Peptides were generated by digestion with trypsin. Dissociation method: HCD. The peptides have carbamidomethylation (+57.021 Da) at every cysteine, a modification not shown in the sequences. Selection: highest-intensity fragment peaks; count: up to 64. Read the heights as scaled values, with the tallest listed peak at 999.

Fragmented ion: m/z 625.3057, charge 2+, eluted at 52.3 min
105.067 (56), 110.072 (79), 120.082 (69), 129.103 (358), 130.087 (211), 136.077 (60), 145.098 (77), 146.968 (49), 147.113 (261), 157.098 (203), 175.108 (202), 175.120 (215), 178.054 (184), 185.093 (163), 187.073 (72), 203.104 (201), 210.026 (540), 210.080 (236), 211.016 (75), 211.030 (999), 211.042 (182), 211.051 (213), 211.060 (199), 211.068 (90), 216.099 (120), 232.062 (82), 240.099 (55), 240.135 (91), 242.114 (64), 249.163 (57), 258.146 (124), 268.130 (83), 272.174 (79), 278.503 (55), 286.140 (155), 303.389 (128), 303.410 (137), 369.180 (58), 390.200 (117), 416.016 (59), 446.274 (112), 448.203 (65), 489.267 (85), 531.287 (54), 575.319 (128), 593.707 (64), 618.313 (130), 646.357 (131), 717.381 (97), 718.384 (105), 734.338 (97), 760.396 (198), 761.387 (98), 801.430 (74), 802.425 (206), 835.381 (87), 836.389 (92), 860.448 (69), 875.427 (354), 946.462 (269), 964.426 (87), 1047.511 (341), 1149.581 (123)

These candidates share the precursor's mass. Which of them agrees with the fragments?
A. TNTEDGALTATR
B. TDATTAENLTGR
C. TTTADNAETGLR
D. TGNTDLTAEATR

C

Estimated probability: 99%
Assignments:
| m/z | ion |
|---|---|
| 875.43 | y8 |
| 1047.51 | y10 |
| 946.46 | y9 |
| 175.12 | y1 |
| 175.11 | a2 |
| 203.10 | b2 |
| 760.40 | y7 |
| 185.09 | b2-H2O |
| 286.14 | b3-H2O |
| 646.36 | y6 |
| 575.32 | y5 |
| 446.27 | y4 |